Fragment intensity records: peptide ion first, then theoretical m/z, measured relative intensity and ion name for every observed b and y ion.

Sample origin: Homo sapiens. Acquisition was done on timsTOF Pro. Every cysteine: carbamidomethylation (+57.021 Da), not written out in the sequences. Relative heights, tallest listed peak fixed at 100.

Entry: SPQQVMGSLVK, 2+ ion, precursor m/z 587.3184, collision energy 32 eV
246.181[57] "y2", 441.209[75] "b4", 540.278[100] "b5", 634.359[84] "y6"
733.428[53] "y7", 861.486[58] "y8", 989.545[53] "y9"

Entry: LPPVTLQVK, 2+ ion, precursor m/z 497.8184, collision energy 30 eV
308.197[24] "b3", 487.324[38] "y4", 508.313[38] "b5", 588.372[37] "y5"
687.440[52] "y6", 749.456[17] "b7", 784.493[100] "y7", 881.545[20] "y8"

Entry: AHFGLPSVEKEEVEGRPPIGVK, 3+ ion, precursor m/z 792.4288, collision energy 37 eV
209.103[63] "b2", 303.203[71] "y3", 356.172[63] "b3", 413.193[52] "b4"
526.277[7] "b5", 610.392[61] "y6", 623.330[58] "b6", 662.830[68] "b12^2+"
712.364[12] "b13^2+", 719.407[69] "y13^2+", 809.430[35] "b8", 823.515[23] "y8"
833.462[61] "y15^2+", 876.978[39] "y16^2+", 925.505[56] "y17^2+", 938.473[67] "b9"
952.557[44] "y9", 982.047[68] "y18^2+", 1010.557[57] "y19^2+", 1051.626[73] "y10"
1065.553[57] "b20^2+", 1066.568[33] "b10", 1084.092[100] "y20^2+", 1115.087[62] "b21^2+"
1152.621[64] "y21^2+", 1180.668[15] "y11"

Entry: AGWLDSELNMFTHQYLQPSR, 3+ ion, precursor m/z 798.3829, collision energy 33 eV
315.145[56] "b3", 359.204[62] "y3", 428.229[46] "b4", 514.767[100] "y8^2+"
761.367[64] "y12^2+", 763.410[75] "y6", 817.909[37] "y13^2+", 872.415[42] "b8"
882.430[83] "y14^2+", 891.468[87] "y7", 925.946[49] "y15^2+", 983.460[59] "y16^2+"
986.458[45] "b9", 1028.527[50] "y8", 1040.002[44] "y17^2+", 1129.575[32] "y9"